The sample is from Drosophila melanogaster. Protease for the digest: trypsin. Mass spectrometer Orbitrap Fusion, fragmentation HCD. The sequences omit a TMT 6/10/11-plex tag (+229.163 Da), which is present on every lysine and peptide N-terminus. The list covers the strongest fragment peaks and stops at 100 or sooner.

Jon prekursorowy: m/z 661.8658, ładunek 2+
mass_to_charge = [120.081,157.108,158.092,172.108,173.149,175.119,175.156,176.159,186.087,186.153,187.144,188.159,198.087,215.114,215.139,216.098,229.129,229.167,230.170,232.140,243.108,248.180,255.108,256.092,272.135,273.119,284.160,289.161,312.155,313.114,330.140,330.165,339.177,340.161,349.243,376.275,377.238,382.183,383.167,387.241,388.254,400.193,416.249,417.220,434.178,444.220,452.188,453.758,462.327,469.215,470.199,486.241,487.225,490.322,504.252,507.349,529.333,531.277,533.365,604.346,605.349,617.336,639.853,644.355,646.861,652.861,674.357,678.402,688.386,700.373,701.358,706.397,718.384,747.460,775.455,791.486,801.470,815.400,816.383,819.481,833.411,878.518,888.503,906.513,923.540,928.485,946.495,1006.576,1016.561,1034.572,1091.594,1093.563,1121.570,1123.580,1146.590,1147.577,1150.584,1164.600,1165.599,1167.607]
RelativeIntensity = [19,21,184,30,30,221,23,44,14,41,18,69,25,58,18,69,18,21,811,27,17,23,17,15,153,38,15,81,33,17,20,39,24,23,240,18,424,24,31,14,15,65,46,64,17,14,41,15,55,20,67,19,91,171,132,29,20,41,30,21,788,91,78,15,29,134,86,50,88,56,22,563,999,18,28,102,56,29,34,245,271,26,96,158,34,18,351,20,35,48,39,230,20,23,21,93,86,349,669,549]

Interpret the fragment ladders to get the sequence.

With a charge of 2+, the precursor at m/z 661.8658 amounts to 1321.717 Da as a neutral molecule.

y series, reading in from the C-terminus, initial value water plus a proton (19.018):
y1 175.119: +156.101 = R
y2 232.140: +57.021 = G
y3 289.161: +57.021 = G
y4 417.220: +128.059 = Q
y5 504.252: +87.032 = S
y6 617.336: +113.084 = L/I
y7 718.384: +101.048 = T
y8 833.411: +115.027 = D
y9 946.495: +113.084 = L/I
The gap from the last y ion to the whole peptide (MH+) is 376.23, which corresponds to F with the terminal +229.16

Here is the b series, read from the N-terminus and starting from a proton (1.007):
b1 377.238: +376.231 = F with the terminal +229.16
b2 490.322: +113.084 = L/I
b3 605.349: +115.027 = D
b4 706.397: +101.048 = T
b5 819.481: +113.084 = L/I
b6 906.513: +87.032 = S
b7 1034.572: +128.059 = Q
b8 1091.594: +57.022 = G
Remainder from the last b ion to MH+ minus water: 213.12 = a gap consistent with G + R, or N + V

Peptide: FLDTISQGGR | calculated mass: 1321.719 Da. Note that the steps do not separate L from I.

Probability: 99%
Fragment matches: [(175.119, "y1"), (232.140, "y2"), (289.161, "y3"), (417.220, "y4"), (504.252, "y5"), (617.336, "y6"), (718.384, "y7"), (833.411, "y8"), (946.495, "y9"), (377.238, "b1"), (490.322, "b2"), (605.349, "b3"), (706.397, "b4"), (819.481, "b5"), (906.513, "b6"), (1034.572, "b7"), (1091.594, "b8"), (157.108, "y1-18"), (158.092, "y1-17"), (215.114, "y2-17"), (272.135, "y3-17"), (400.193, "y4-17"), (486.241, "y5-18"), (487.225, "y5-17"), (700.373, "y7-18"), (701.358, "y7-17"), (815.400, "y8-18"), (816.383, "y8-17"), (928.485, "y9-18"), (688.386, "b4-18"), (801.470, "b5-18"), (888.503, "b6-18"), (1016.561, "b7-18"), (349.243, "a1"), (462.327, "a2"), (678.402, "a4"), (791.486, "a5"), (878.518, "a6"), (1006.576, "a7"), (652.861, "precursor-18^2+"), (186.087, "internal QG"), (187.144, "internal TI-28"), (198.087, "internal SQ-18"), (215.139, "internal TI"), (216.098, "internal SQ"), (243.108, "internal QGG"), (255.108, "internal SQG-18"), (273.119, "internal SQG"), (312.155, "internal LDT-18"), (330.140, "internal SQGG"), (330.165, "internal LDT"), (120.081, "imm. F"), (230.170, "cleaved tag")]